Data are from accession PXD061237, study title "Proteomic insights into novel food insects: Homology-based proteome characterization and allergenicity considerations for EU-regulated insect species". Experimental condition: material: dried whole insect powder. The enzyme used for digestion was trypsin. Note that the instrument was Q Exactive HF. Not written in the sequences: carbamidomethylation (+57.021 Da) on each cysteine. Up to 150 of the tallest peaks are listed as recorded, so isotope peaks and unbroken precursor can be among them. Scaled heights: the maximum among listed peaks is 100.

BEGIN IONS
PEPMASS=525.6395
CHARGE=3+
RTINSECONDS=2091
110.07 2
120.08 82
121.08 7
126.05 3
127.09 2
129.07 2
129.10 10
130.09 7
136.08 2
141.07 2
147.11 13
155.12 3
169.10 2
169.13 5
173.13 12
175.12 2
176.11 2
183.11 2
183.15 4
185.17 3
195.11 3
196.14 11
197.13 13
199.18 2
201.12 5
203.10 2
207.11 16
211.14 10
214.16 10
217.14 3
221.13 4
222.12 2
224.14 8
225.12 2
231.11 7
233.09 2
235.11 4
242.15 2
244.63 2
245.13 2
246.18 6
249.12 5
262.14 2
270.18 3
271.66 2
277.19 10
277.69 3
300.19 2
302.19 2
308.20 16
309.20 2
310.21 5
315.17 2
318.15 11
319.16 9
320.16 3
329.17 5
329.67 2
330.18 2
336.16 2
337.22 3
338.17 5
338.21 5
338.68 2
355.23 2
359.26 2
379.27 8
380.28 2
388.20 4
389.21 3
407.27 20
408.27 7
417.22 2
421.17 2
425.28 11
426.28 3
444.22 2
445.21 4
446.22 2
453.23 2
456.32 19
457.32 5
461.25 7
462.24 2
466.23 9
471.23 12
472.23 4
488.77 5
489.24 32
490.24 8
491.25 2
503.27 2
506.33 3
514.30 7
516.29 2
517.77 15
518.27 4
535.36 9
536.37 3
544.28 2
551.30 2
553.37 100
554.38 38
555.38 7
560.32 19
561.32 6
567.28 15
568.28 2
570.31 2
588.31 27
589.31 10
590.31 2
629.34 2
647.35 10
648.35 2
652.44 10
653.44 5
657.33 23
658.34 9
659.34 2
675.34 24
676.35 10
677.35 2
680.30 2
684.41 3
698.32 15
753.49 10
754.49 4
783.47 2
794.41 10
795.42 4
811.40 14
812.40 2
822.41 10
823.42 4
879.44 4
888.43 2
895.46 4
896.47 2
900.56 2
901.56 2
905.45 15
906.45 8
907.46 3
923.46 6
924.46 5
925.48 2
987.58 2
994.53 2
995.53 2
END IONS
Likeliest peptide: RSSGTVSFTVPPLVK
Match probability: 99%
Mods: none
Molecular formula: C71H119N19O21
Calculated mass: 1573.8828 Da
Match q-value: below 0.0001
Neutral mass: 1573.897 Da
Order not shown by the fragments: R1-G4
Peak identities: 553.37 = y5, 120.08 = imm(F), 554.38 = y5 M+1, 489.24 = b5, 588.31 = b6, 675.34 = b7, 657.33 = b7-H2O, 407.27 = VPPL internal, 560.32 = a6, 456.32 = y4, 207.11 = SF-CO internal, 308.20 = PPL internal, 905.45 = b9-H2O, 197.13 = VP internal, 147.11 = y1, 173.13 = TV-CO internal, 471.23 = b5-H2O, 318.15 = SFT-H2O internal, 794.41 = a8, 753.49 = y7, 589.31 = b6 M+1, 277.19 = y5^2, 129.10 = y1-H2O, 822.41 = b8, 647.35 = a7, 652.44 = y6, 676.35 = b7 M+1, 211.14 = PL internal, 658.34 = b7-H2O M+1, 490.24 = b5 M+1, 906.45 = b9-H2O M+1, 121.08 = imm(F) M+1, 461.25 = a5, 555.38 = y5 M+2, 231.11 = FT-H2O internal, 130.09 = y1-NH3, 408.27 = VPPL internal M+1, 246.18 = y2, 923.46 = b9, 561.32 = a6 M+1, 329.17 = b7-H2O^2, 310.21 = PLV internal, 338.17 = b7^2, 457.32 = y4 M+1, 201.12 = TV internal, 924.46 = b9 M+1, 249.12 = FT internal, 169.13 = VP-CO internal, 653.44 = y6 M+1, 183.15 = PL-CO internal, 235.11 = SF internal, 823.42 = b8 M+1, 895.46 = a9, 221.13 = FT-CO internal, 754.49 = y7 M+1, 795.42 = a8 M+1, 472.23 = b5-H2O M+1, 388.20 = b4, 195.11 = PP internal, 277.69 = y5^2 M+1, 907.46 = b9-H2O M+2, 336.16 = SFT internal, 648.35 = a7 M+1, 900.56 = y8, 453.23 = b9-H2O^2, 309.20 = PPL internal M+1, 677.35 = b7 M+2, 590.31 = b6 M+2, 896.47 = a9 M+1, 338.68 = b7^2 M+1, 359.26 = y3, 570.31 = b6-H2O, 659.34 = b7-H2O M+2, 491.25 = b5 M+2, 901.56 = y8 M+1, 329.67 = b7-H2O^2 M+1, 183.11 = TV-H2O internal, 987.58 = y9